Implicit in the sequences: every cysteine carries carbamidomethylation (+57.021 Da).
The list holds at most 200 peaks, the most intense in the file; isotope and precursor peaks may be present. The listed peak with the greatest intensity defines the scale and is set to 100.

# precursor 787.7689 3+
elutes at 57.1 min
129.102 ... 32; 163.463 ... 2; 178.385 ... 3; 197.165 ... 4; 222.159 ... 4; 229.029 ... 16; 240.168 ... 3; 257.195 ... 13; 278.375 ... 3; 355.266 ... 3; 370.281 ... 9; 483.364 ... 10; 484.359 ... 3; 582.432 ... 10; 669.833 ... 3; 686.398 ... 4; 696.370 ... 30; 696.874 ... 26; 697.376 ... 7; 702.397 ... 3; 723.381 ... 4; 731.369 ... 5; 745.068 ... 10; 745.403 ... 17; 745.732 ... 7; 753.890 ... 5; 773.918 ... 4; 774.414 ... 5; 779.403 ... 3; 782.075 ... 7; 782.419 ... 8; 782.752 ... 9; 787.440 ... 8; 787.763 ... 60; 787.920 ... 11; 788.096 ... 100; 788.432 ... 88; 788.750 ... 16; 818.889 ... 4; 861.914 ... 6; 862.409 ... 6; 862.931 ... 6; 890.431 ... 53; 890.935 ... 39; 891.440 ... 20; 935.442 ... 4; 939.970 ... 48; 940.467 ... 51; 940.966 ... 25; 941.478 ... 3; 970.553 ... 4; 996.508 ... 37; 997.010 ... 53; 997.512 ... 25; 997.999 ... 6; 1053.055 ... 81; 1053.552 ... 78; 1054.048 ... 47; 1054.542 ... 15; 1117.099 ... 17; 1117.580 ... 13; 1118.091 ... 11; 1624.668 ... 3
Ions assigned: y6 686.398; y12++ 696.370; y13++ 753.890; y15++ 861.914; y16++ 890.431; y17++ 939.970; y18++ 996.508; y19++ 1053.055; y20++ 1117.099; y20+++ 745.068; b2 257.195; b2++ 129.102; b3 370.281; b4 483.364; b5 582.432; b9 970.553; b2-NH3 240.168; prec+++ 787.763; y12++ iso1 696.874; y12++ iso2 697.376; y20+++ iso1 745.403; y20+++ iso2 745.732; prec+++ iso1 788.096; prec+++ iso2 788.432; y15++ iso1 862.409; y16++ iso1 890.935; y16++ iso2 891.440; y17++ iso1 940.467; y17++ iso2 940.966; y18++ iso1 997.010; y18++ iso2 997.512; y19++ iso1 1053.552; y19++ iso2 1054.048; y19++ iso3 1054.542
Best hit: KKLLVGSEDYGRDLTGVQNLR, probability 0.90
Modifications: none | Chemical formula: C102H173N31O33 | Theoretical neutral mass: 2360.2812 Da | Error: +1.6 ppm | Intensity explained: 86% | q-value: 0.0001 | Measured neutral mass: 2360.285 Da | Residues the ladder does not order: S7-E8, Y10-T15, G16-R21

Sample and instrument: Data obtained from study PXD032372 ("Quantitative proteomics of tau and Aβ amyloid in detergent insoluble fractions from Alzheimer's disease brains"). Material from Homo sapiens was analysed. Conditions of this sample: material: frontal cortex; clinical group: Alzheimer's disease. enzyme=Lys-N. MS instrument: Orbitrap Eclipse | fragmentation: HCD.